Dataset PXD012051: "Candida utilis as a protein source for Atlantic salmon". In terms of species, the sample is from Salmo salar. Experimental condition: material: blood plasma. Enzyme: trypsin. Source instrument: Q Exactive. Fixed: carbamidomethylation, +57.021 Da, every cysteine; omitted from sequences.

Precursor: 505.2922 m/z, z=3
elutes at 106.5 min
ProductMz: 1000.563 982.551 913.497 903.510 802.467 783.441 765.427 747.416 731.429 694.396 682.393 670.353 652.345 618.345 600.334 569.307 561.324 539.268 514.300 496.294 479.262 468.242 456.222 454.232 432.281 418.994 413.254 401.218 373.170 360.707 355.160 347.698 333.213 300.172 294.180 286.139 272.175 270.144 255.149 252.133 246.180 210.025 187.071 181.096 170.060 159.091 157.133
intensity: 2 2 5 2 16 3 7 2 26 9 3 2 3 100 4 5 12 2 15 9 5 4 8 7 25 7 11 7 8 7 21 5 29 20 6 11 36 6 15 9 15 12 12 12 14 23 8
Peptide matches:
  WILTPTALGEVSVK (0.99)
Mass error: -0.3 ppm
Share of listed intensity explained: 72%
Bond coverage: 11 of 13
Residues the ladder does not order: W1-I2, V13-K14
Peak assignments: 159.091 = Imm-W; 187.071 = int(GE); 246.180 = y2; 252.133 = int(PTA-H2O); 270.144 = int(PTA); 272.175 = a2; 286.139 = int(GEV); 300.172 = b2; 333.213 = y3; 373.170 = int(GEVS); 413.254 = b3; 432.281 = y4; 496.294 = b4-H2O; 514.300 = b4; 561.324 = y5; 600.334 = y6-H2O; 618.345 = y6; 694.396 = b6-H2O; 731.429 = y7; 765.427 = b7-H2O; 783.441 = b7; 802.467 = y8; 903.510 = y9; 982.551 = y10-H2O; 1000.563 = y10